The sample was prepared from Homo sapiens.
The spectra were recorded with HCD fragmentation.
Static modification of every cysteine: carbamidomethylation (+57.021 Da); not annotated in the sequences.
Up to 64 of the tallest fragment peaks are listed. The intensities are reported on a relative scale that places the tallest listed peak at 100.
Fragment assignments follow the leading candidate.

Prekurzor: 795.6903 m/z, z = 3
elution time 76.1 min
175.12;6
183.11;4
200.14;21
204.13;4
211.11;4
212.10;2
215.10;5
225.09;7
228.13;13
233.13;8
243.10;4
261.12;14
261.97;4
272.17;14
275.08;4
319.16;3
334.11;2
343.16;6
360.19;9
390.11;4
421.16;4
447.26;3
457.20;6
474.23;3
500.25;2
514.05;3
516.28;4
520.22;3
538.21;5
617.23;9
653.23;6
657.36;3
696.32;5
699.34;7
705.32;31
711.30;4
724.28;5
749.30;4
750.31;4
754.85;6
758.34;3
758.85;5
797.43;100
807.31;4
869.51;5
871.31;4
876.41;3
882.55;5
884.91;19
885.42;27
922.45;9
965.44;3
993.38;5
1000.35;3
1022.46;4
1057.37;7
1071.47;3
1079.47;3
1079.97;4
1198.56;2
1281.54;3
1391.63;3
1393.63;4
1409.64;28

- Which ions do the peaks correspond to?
  y_2 (204.13); y_3 (319.16); y_4 (447.26); y_6 (699.34); y_13 (1409.64); y_13^2+ (705.32); y_14^2+ (754.85); y_16^2+ (884.91); y_19^2+ (1079.47); b_2 (228.13); b_3 (343.16); b_4 (457.20); b_5 (617.23); y_13-H2O (1391.63); y_13-H2O^2+ (696.32); y_16-NH3^2+ (876.41); b_2-NH3 (211.11); a_2 (200.14); PYV internal (360.19); DNC internal (390.11); CPY internal (421.16); YVPN internal (474.23); CPYV internal (520.22); y_16^2+ iso1 (885.42); y_19^2+ iso1 (1079.97)

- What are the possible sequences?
  NLDNCPYVPNANQADHDKDGK - 99%

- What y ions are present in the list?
  y2, y3, y4, y6, y13, y14, y16 and y19.

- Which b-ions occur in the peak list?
  b2, b3, b4 and b5.